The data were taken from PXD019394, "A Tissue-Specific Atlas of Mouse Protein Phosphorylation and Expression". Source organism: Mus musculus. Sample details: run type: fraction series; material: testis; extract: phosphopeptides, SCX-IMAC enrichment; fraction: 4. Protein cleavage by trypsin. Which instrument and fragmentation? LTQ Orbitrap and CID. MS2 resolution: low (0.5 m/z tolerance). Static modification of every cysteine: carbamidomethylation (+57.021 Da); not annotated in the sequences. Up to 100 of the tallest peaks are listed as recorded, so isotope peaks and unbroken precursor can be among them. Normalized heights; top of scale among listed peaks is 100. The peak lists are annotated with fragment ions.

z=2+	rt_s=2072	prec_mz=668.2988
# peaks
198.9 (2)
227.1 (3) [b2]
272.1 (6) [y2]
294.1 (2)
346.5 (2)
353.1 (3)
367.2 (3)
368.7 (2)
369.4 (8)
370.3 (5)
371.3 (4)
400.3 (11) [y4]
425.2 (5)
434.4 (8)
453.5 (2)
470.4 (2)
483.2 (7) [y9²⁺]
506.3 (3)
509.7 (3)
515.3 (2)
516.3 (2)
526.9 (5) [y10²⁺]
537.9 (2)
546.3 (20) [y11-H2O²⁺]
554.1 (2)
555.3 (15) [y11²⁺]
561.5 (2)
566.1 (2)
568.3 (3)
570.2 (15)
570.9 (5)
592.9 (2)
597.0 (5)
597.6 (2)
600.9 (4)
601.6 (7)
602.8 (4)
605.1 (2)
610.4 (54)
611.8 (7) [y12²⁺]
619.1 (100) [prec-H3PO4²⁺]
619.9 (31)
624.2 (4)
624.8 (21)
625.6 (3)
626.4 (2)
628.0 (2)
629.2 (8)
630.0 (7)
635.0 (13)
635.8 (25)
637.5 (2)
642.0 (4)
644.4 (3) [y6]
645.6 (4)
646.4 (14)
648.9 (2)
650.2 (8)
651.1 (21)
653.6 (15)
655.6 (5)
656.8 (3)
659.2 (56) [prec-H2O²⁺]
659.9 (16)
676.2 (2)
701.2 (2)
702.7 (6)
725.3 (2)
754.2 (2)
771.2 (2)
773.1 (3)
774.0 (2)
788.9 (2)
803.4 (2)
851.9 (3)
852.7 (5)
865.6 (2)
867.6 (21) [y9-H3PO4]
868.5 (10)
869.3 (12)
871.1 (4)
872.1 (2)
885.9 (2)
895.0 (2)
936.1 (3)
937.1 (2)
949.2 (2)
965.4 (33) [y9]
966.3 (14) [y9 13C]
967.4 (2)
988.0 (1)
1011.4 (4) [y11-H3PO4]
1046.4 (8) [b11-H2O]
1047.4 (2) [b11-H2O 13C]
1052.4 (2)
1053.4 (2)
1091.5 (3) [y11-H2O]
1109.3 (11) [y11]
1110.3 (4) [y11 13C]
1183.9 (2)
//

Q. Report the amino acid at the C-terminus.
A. Arginine [R].

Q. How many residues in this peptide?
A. 13 residues in total.

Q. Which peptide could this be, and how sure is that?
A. LLGSPGS(+79.97)EDGAPR
Est. probability: 99%

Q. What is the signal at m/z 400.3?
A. The peak at m/z 400.3 is y4: the last 4 residues (GAPR), charge 1+.

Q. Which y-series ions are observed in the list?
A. y2, y4, y6, y9, y10, y11 and y12.